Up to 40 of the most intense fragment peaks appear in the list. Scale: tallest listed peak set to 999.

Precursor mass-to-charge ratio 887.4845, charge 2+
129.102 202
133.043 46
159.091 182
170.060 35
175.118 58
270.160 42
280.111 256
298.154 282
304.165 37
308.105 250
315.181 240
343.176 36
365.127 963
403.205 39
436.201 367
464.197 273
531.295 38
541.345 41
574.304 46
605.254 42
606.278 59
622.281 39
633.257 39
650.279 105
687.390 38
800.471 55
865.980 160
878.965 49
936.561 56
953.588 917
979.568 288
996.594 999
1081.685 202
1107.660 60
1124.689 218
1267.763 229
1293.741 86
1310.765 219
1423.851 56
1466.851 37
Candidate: C[Carbamidomethyl]FGVWKPVLLK[Carbamyl]NNR
How sure: 90%
Calculated monoisotopic mass: 1772.9508 Da
Precursor error: +2.0 ppm
Matched intensity: 68%
Organism: Dreissena polymorpha
Stretches of unproven order: C1-F2, P7-V8
Assignments: 133.043 [a1] | 159.091 [immonium W] | 175.118 [y1] | 280.111 [a2] | 304.165 [int FGV] | 308.105 [b2] | 315.181 [int WK] | 343.176 [int GVW] | 365.127 [b3] | 403.205 [y3] | 436.201 [a4] | 464.197 [b4] | 574.304 [y4] | 622.281 [a5] | 650.279 [b5] | 687.390 [y5] | 800.471 [y6] | 878.965 [precursor-17^2] | 979.568 [y8-17] | 996.594 [y8] | 1107.660 [y9-17] | 1124.689 [y9] | 1293.741 [y10-17] | 1310.765 [y10] | 1466.851 [y12]

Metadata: Species: Dreissena polymorpha. Digestion of the proteins employed trypsin. The instrument was Q Exactive HF.